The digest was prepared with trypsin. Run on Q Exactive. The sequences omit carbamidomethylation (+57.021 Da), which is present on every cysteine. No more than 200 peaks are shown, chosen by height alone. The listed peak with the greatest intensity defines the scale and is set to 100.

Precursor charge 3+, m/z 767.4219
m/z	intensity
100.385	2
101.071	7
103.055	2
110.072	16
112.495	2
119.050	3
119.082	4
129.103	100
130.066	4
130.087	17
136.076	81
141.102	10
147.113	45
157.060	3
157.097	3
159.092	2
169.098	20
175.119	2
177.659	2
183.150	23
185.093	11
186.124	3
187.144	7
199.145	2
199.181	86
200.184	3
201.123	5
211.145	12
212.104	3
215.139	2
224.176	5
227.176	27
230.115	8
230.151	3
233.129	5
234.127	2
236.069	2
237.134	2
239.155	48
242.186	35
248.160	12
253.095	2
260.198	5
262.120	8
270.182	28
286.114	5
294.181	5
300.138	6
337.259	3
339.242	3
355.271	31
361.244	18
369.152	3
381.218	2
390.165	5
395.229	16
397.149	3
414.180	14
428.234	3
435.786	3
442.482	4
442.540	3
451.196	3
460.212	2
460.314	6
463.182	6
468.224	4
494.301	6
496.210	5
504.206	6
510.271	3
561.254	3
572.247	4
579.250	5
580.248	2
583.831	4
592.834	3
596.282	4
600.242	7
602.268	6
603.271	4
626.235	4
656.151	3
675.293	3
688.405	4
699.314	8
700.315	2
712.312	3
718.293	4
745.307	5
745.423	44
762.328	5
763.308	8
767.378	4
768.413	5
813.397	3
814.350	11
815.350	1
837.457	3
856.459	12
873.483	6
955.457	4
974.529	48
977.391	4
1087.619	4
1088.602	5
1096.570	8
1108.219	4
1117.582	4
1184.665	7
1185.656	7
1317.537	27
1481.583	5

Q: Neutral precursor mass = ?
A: Result 2299.244 Da; calc: (m/z − 1.00728) × 3.

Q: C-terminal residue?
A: Lysine, written K.

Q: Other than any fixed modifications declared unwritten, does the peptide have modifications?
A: The answer is no.

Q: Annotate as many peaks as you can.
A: 101.071 immonium Q, 129.103 y1-H2O, 130.087 y1-NH3, 147.113 y1, 224.176 b2-H2O, 242.186 b2, 260.198 y2, 286.114 int(GNN), 300.138 int(PAM), 337.259 b3-H2O, 339.242 int(KIP), 355.271 b3, 361.244 y3, 414.180 int(PAMN), 428.234 y8-H2O^2+, 460.314 y4, 561.254 int(PAMNF), 583.831 y11-H2O^2+, 592.834 y11^2+, 675.293 int(PAMNFN), 688.405 y6, 745.423 y7, 856.459 y8-NH3, 873.483 y8, 974.529 y9, 1087.619 y10, 1184.665 y11

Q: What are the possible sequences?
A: IKIPAMNFNSPLTQGNNVTIK
Confidence: confident, 99%

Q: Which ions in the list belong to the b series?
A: b2 and b3.